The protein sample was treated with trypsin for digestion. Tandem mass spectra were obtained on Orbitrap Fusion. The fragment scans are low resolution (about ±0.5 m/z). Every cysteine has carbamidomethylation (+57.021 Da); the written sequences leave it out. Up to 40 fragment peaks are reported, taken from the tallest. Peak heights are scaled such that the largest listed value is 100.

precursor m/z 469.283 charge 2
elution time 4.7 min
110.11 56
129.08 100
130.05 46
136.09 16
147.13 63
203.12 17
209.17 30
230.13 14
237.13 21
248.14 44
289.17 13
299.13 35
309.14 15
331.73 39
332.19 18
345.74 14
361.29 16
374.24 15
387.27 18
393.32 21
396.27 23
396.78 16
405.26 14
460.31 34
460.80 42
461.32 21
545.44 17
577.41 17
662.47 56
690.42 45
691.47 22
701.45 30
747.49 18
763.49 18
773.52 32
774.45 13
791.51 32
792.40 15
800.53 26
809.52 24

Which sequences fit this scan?
HVRPSITK [0.99]

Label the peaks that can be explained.
y1-H2O (129.08) | y1 (147.13) | a2 (209.17) | y2-H2O (230.13) | b2 (237.13) | y2 (248.14) | b5 2+ (289.17) | b6 2+ (345.74) | y3 (361.29) | b3 (393.32) | b7 2+ (396.27) | prec-H2O 2+ (460.31) | y5 (545.44) | b5 (577.41) | b6 (690.42) | b6 13C (691.47) | y6 (701.45) | a7 (763.49) | b7 (791.51) | b7 13C (792.40) | y7 (800.53)

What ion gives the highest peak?
m/z 129.08 is assigned as y1-H2O, that is, the last residue (K), charge 1+ after loss of water.

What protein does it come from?
AAA family ATPase, CDC48 subfamily (Nmar_1223, A9A5W4), residues 687 to 694.

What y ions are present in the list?
y1, y2, y3, y5, y6 and y7.